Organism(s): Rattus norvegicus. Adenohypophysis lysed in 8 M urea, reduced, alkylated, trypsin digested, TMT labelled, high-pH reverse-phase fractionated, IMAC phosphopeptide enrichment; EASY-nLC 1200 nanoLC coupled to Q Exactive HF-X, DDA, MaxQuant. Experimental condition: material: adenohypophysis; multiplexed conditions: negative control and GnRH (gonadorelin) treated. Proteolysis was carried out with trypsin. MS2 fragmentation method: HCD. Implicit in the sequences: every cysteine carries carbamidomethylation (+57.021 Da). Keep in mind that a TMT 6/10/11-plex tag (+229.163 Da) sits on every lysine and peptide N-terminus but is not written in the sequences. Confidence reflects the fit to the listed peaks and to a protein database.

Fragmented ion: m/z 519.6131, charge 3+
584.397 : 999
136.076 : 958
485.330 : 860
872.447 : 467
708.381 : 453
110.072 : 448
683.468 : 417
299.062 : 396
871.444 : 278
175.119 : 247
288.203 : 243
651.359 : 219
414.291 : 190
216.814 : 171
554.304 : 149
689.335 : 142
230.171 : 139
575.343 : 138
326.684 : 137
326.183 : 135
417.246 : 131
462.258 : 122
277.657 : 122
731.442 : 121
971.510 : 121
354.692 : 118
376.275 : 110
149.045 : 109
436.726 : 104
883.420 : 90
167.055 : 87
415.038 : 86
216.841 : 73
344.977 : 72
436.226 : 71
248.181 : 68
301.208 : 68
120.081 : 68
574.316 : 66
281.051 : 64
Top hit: MTLVGHDNWVR
Chance of being right: 90%
Alternative assignments: none
Modifications: only the fixed ones | Calculated mass: 1555.8132 Da | Precursor mass error: +2.7 ppm | Cleavages seen: 7 of 10 | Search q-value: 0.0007 | Species: Rattus norvegicus | Precursor neutral mass: 1555.817 Da | Cleavage: one end was not made by the enzyme | Order not fixed by the main ion series: M1-T2, N8-V10
Peaks accounted for:
immonium H: 110.072
y1: 175.119
tag ion: 230.171
b2: 462.258
y4: 574.316
b3: 575.343
y5: 689.335
b5: 731.442
y7: 883.420